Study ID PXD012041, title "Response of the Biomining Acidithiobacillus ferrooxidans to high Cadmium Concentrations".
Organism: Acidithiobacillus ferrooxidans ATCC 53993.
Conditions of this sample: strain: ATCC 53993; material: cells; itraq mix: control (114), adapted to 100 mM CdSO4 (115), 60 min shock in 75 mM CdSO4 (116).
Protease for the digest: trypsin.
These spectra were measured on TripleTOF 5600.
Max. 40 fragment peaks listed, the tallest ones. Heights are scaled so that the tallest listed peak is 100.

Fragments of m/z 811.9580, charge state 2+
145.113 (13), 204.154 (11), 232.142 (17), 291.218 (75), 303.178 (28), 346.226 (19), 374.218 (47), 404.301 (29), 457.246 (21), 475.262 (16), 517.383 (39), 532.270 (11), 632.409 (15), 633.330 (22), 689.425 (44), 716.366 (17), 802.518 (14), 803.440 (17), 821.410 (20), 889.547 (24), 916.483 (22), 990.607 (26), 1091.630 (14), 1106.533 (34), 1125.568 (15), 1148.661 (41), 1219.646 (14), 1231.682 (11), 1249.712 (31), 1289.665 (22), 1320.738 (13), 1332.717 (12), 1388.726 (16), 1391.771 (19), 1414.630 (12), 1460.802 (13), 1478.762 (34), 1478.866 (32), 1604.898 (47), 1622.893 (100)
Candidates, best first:
- (+144.10)-SAATGTTSLGDLIK(+144.10) [99%]
Modified residues: an iTRAQ 4-plex tag on the N-terminus and an iTRAQ 4-plex tag on K14; Molecular formula: C64[13C]6H123N17[15N]2O24; Share of listed intensity explained: 68%; Bond coverage: 13 of 13; Order not shown by the fragments: none
Fragment assignments: 232.142 b1 | 291.218 y1 | 303.178 b2 | 346.226 a3 | 374.218 b3 | 404.301 y2 | 457.246 b4-H2O | 475.262 b4 | 517.383 y3 | 632.409 y4 | 633.330 b6 | 689.425 y5 | 716.366 b7-H2O | 802.518 y6 | 803.440 prec-NH3++ | 821.410 b8 | 889.547 y7 | 916.483 b9-H2O | 990.607 y8 | 1091.630 y9 | 1106.533 b11 | 1148.661 y10 | 1219.646 b12 | 1231.682 y11-H2O | 1249.712 y11 | 1320.738 y12 | 1332.717 b13 | 1391.771 y13